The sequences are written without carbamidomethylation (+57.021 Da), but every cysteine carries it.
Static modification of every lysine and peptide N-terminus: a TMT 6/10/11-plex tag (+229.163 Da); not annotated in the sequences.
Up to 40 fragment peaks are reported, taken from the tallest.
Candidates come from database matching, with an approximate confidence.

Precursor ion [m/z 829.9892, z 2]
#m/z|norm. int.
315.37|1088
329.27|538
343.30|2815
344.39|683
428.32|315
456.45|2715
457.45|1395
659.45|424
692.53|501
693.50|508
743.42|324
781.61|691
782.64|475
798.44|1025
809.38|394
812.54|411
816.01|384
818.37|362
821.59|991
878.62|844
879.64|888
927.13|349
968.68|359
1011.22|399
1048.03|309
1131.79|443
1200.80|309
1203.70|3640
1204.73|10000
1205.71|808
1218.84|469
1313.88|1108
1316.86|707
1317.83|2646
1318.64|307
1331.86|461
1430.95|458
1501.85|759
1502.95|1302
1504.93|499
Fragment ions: 329.27 y3, 692.53 y6, 878.62 y8, 1203.70 y11, 1316.86 y12, 343.30 b1, 456.45 b2, 781.61 b5, 1200.80 b9-NH3, 1313.88 b10-NH3, 315.37 a1, 428.32 a2
Possible identities:
1. LLPVESVYSIPGR - 60%

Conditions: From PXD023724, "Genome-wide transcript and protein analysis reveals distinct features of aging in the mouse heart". In terms of species, the sample is from Mus musculus. Conditions of this sample: strain: Diversity Outbred; material: heart; mixed in run: 10 mice of ages 6, 12 and 18 months, both sexes. Cleavage enzyme: trypsin. Mass spectrometer: Orbitrap Fusion. Fragmentation method: CID. Low-resolution MS/MS; allow 0.5 m/z on fragment masses.